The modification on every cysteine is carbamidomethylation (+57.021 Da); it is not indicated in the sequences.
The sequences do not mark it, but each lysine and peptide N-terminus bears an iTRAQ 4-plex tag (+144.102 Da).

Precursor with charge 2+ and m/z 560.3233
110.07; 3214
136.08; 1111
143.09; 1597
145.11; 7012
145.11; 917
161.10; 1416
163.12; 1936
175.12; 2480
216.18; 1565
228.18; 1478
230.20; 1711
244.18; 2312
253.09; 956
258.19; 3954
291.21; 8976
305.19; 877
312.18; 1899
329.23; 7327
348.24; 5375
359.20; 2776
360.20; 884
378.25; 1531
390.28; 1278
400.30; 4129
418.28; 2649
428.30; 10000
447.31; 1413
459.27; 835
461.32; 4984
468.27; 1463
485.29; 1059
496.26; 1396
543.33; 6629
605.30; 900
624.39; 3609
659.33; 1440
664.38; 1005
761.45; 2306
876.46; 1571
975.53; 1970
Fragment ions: 291.21 = y1 | 348.24 = y2 | 461.32 = y3 | 624.39 = y4 | 761.45 = y5 | 244.18 = b1 | 359.20 = b2 | 496.26 = b3 | 659.33 = b4 | 216.18 = a1 | 468.27 = a3 | 110.07 = imm(H) | 136.08 = imm(Y) | 145.11 = intact tag
Interpretation: VDHYLGK - very strong, 99%
Modified residues: only the fixed ones; Formula: C46[13C]6H82N12[15N]2O13; Calculated monoisotopic mass: 1118.6328 Da; Precursor error: -0.7 ppm; Bond coverage: 6 of 6; Protein match: GDH/6PGL endoplasmic bifunctional protein (H6pd, Q8CFX1); Taxon: Mus musculus; Order not fixed by the main ion series: none

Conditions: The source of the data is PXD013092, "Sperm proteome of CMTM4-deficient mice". Taxon: Mus musculus. Sample details: material: sperm; itraq mix: Cmtm4 knockout and wild type. Proteins were subjected to digestion with trypsin. Measurements were performed with Q Exactive as the instrument.